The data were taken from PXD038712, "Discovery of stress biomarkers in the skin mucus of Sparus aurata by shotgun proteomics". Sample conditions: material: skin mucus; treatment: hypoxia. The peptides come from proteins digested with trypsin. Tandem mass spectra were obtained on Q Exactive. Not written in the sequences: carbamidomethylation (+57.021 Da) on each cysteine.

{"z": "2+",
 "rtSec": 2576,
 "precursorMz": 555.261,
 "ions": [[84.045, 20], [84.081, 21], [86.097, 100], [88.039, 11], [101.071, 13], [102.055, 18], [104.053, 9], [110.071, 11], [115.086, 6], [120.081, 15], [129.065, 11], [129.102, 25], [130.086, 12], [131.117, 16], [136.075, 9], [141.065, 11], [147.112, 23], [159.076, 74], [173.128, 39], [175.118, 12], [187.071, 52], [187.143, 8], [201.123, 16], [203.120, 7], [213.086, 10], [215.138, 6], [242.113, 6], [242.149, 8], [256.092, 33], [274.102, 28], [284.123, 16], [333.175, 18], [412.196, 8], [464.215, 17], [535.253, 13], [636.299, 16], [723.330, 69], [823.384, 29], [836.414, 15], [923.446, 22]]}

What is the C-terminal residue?
Lysine (K).

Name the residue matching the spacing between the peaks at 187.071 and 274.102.
Measured gap 87.031 versus residue mass 87.032: a match to serine (S).

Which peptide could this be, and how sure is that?
#1 DASLSTAMGEK (almost certain, 99%)

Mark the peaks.
147.112 [y(1)+], 333.175 [y(3)+], 464.215 [y(4)+], 535.253 [y(5)+], 636.299 [y(6)+], 723.330 [y(7)+], 836.414 [y(8)+], 923.446 [y(9)+], 187.071 [b(2)+], 274.102 [b(3)+], 129.102 [y(1)-H2O+], 130.086 [y(1)-NH3+], 256.092 [b(3)-H2O+], 88.039 [a(1)+], 159.076 [a(2)+], 173.128 [int SL-CO], 201.123 [int SL], 84.045 [imm(E-H2O)], 84.081 [imm(K-NH3)], 86.097 [imm(L/I)], 102.055 [imm(E)], 104.053 [imm(M)]

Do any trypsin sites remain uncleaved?
There are none.

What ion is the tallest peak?
The m/z 86.097 peak is imm(L/I), meaning the immonium ion of leucine or isoleucine.

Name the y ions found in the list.
y1, y3, y4, y5, y6, y7, y8 and y9.

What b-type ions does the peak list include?
b2 and b3.